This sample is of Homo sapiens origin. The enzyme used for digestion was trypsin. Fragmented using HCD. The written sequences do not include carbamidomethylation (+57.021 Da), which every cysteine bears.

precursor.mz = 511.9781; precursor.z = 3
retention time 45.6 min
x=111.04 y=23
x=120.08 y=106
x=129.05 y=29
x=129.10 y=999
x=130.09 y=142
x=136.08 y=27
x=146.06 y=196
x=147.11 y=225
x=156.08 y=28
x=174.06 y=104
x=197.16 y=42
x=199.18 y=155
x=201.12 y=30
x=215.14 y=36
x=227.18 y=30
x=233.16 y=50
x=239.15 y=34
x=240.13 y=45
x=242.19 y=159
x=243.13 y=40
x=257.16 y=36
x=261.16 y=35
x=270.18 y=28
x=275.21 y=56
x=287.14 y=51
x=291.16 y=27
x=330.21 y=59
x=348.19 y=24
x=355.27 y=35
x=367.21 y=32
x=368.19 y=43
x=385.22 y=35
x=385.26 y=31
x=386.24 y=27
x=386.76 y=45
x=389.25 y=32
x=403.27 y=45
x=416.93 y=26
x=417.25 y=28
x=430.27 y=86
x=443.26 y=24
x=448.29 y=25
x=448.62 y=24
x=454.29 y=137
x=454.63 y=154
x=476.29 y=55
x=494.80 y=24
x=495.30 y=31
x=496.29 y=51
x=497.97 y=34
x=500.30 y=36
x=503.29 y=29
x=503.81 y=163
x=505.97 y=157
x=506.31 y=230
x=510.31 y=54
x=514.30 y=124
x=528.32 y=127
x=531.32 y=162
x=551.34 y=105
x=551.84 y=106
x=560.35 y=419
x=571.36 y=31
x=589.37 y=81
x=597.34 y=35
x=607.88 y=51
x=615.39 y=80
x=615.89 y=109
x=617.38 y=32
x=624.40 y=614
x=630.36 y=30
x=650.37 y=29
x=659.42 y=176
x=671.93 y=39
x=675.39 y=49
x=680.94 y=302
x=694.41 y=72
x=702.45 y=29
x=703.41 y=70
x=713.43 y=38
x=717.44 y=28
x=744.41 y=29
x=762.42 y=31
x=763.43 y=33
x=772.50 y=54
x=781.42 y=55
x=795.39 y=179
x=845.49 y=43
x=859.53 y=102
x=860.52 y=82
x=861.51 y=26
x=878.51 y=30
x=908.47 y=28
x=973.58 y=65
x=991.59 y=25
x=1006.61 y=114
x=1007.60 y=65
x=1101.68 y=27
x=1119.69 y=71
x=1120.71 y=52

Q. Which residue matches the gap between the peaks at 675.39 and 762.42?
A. A gap of 87.03 fits serine (S), residue mass 87.03.

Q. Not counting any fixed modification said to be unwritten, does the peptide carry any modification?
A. Yes. What should be reported: acetylation on the N-terminus.

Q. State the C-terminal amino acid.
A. The residue is lysine (K).

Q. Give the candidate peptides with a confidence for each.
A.
#1 (+42.01)-MIKLFSLKQQKK (confidence 0.99)

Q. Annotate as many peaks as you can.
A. 129.10 -> y1-H2O+, 624.40 -> y10++, 560.35 -> y9++, 680.94 -> y11++, 506.31 -> p-NH3+++, 147.11 -> y1+, 146.06 -> a1+, 659.42 -> y5+, 503.81 -> y8++, 531.32 -> y4+, 242.19 -> IK internal, 505.97 -> p-H2O+++, 454.63 -> y11+++ iso1, 130.09 -> y1-NH3+, 454.29 -> y11+++, 528.32 -> b4+, 514.30 -> y4-NH3+, 1006.61 -> y8+, 615.89 -> y10-NH3++, 551.84 -> y9-H2O++ iso1, 120.08 -> imm F, 551.34 -> y9-H2O++, 174.06 -> b1+, 859.53 -> y7+, 430.27 -> y7++, 615.39 -> y10-H2O++, 694.41 -> b11++, 1119.69 -> y9+, 330.21 -> y5++, 275.21 -> y2+, 476.29 -> KLFS internal, 510.31 -> b4-H2O+, 772.50 -> y6+, 287.14 -> b2+, 233.16 -> LF-CO internal, 675.39 -> b5+, 403.27 -> y3+, 386.76 -> y6++, 671.93 -> y11-H2O++, 257.16 -> KQ internal, 385.22 -> KQQ internal, 355.27 -> IKL internal, 261.16 -> LF internal, 389.25 -> KLF internal, 385.26 -> y3-H2O+, 762.42 -> b6+, 630.36 -> b10++, 201.12 -> SL internal, 744.41 -> b6-H2O+, 1101.68 -> y9-H2O+, 386.24 -> y3-NH3+, 348.19 -> LFS internal, 494.80 -> y8-H2O++